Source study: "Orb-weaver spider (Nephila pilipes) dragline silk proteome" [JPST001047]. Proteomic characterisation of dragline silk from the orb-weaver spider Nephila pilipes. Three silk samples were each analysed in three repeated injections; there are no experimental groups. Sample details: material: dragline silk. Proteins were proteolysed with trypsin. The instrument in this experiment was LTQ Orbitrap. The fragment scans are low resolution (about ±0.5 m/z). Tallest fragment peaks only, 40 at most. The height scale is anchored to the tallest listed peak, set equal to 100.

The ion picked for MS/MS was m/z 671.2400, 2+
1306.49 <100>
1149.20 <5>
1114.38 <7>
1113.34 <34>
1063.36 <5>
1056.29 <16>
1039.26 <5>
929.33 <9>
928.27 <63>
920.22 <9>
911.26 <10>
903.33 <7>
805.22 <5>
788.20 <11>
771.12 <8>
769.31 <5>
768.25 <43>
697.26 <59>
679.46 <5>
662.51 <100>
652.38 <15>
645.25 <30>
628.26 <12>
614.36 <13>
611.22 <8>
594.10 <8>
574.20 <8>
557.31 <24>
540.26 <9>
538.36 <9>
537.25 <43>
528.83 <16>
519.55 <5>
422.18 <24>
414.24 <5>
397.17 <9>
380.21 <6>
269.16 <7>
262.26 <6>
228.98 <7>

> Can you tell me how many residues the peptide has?
11 amino acid residues.

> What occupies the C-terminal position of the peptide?
The residue is arginine (R).

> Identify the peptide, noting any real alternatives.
{"NNGQC[+57.0215]AC[+57.0215]DC[+57.0215]SR": "99%"}

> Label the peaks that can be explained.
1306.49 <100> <n/a>
1149.20 <5> <b10-18>
1114.38 <7> <y9 isotope>
1113.34 <34> <y9>
1063.36 <5> <b9-17>
1056.29 <16> <y8>
1039.26 <5> <y8-17>
929.33 <9> <y7 isotope>
928.27 <63> <y7>
920.22 <9> <b8>
911.26 <10> <y7-17>
903.33 <7> <b8-17>
805.22 <5> <b7>
788.20 <11> <b7-17>
771.12 <8> <n/a>
769.31 <5> <y6 isotope>
768.25 <43> <y6>
697.26 <59> <y5>
679.46 <5> <n/a>
662.51 <100> <prec-18(2+)>
652.38 <15> <n/a>
645.25 <30> <b6>
628.26 <12> <b6-17>
614.36 <13> <y10(2+)>
611.22 <8> <n/a>
594.10 <8> <n/a>
574.20 <8> <b5>
557.31 <24> <y9(2+)>
540.26 <9> <n/a>
538.36 <9> <y4 isotope>
537.25 <43> <y4>
528.83 <16> <y8(2+)>
519.55 <5> <n/a>
422.18 <24> <y3>
414.24 <5> <b4>
397.17 <9> <b4-17>
380.21 <6> <n/a>
269.16 <7> <b3-17>
262.26 <6> <y2>
228.98 <7> <b2>

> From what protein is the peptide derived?
Spider silk-constituting element SpiCE-NMa2A4 (SpiCE-NMa2A4, A0A8X6UKR5), residues 163 to 173.